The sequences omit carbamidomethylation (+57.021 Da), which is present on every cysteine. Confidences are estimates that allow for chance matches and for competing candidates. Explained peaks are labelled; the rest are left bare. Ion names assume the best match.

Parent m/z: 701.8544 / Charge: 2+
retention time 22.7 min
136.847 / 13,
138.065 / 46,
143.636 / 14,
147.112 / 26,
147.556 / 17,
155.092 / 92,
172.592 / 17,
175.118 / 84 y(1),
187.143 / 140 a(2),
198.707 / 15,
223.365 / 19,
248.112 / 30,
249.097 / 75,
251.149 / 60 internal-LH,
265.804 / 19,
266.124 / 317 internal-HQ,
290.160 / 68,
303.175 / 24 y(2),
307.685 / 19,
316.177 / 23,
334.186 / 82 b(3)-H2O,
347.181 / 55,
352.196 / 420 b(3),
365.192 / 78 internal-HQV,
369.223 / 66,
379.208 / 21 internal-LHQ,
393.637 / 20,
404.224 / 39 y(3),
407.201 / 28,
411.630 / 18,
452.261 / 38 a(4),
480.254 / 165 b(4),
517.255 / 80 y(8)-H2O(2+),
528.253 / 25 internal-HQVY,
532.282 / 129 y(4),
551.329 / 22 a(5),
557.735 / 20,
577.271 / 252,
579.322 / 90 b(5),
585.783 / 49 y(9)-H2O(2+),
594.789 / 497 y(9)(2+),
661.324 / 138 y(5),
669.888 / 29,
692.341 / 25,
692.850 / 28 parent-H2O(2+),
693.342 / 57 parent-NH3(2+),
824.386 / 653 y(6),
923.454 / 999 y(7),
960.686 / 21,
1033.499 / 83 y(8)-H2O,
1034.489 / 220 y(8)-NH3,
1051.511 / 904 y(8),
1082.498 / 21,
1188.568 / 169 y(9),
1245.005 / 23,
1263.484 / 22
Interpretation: TLHQVYEQTQR
P(correct): 99%
Error: -4.2 ppm | Cleavages seen: 9 of 10 | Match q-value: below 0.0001 | Protein's organism: Flavobacterium johnsoniae

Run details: The sample analysed here came from Flavobacterium johnsoniae UW101. The study characterises the O-glycoproteome of the gliding Bacteroidota bacterium Flavobacterium johnsoniae, identifying glycosylation sites and the major glycan structure. Cells were fractionated into membrane (cell envelope), soluble and culture fluid fractions. Each fraction was separated by SDS-PAGE into 12 bands and analysed. Digested with trypsin. Data acquired on Orbitrap Fusion Lumos.